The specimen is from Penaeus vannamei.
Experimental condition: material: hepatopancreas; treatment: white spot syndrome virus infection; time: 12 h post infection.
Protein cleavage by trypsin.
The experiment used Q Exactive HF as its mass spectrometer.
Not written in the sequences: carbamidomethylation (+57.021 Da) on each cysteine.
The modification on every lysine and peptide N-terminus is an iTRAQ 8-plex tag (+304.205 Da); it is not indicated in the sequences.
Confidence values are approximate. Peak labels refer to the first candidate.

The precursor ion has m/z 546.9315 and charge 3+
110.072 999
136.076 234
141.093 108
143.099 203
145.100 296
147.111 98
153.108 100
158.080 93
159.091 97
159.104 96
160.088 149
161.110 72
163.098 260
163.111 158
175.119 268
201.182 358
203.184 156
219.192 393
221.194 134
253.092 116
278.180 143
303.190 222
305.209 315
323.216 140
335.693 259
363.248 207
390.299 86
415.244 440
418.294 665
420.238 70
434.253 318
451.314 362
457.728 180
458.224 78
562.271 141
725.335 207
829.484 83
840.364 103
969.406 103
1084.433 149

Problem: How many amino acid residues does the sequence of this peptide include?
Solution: Its length is 10 residues.

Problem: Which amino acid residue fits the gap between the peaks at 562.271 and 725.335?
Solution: The gap amounts to 163.064; the matching residue is tyrosine (Y) at residue mass 163.063.

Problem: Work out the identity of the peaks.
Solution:
175.12,y1
562.27,y4
725.34,y5
840.36,y6
969.41,y7
1084.43,y8
418.29,b1
278.18,b2^2
335.69,b3^2
457.73,b5^2
390.30,a1
253.09,internal HD
110.07,imm H
136.08,imm Y
159.09,imm W
305.21,tag ion

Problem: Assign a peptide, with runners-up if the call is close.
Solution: IHDEDYSWNR [99%]

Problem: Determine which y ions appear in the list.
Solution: y1, y4, y5, y6, y7 and y8.

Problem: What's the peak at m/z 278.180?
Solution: m/z 278.180 is b2^2: the first 2 residues (IH), charge 2+.